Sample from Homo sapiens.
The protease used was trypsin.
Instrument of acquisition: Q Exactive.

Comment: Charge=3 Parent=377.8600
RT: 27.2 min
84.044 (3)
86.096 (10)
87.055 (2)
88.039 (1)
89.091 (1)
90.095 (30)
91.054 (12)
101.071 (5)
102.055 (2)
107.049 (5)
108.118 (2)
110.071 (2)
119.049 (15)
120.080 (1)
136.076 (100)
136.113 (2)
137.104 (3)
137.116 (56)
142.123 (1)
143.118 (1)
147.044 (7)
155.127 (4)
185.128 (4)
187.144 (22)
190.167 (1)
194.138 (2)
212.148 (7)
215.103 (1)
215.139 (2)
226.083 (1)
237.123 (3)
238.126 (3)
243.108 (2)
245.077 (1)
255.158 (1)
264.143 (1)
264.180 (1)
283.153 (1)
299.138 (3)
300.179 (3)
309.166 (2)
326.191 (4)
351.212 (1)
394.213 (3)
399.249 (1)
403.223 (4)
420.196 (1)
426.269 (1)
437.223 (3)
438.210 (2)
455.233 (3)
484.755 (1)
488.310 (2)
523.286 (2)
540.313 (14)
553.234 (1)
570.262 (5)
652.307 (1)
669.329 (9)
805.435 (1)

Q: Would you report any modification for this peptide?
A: Yes, it carries a heavy SILAC label on K3 and a heavy SILAC label on K9.

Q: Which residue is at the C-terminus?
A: Lysine [K].

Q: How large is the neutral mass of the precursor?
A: From (m/z − 1.00728) × 3 we get 1130.558 Da.

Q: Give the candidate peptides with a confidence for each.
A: YYK[Label:13C(6)15N(2)]VDENGK[Label:13C(6)15N(2)] [0.99]

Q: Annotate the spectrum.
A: 136.076 (immonium Y); 137.116 (y1-H2O); 669.329 (y6); 212.148 (y2); 570.262 (y5); 326.191 (y3); 155.127 (y1); 403.223 (y7++); 299.138 (a2); 84.044 (immonium E-H2O); 437.223 (y4-H2O); 394.213 (y7-H2O++); 455.233 (y4); 309.166 (y3-NH3); 102.055 (immonium E); 87.055 (immonium N); 194.138 (y2-H2O); 438.210 (y4-NH3); 805.435 (y7); 652.307 (y6-NH3); 553.234 (y5-NH3); 399.249 (internal YK[Label:13C(6)15N(2)]V); 484.755 (y8++); 88.039 (immonium D); 351.212 (internal K[Label:13C(6)15N(2)]VD)

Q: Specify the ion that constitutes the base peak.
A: For m/z 136.076, the assignment is immonium Y: the immonium ion of tyrosine.

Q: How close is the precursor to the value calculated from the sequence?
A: Since the calculated m/z is 377.8599, the error works out to +0.3 ppm.

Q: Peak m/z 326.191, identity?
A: m/z 326.191 is assigned as y3, that is, the last 3 residues (NGK), charge 1+.

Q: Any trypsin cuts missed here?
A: No.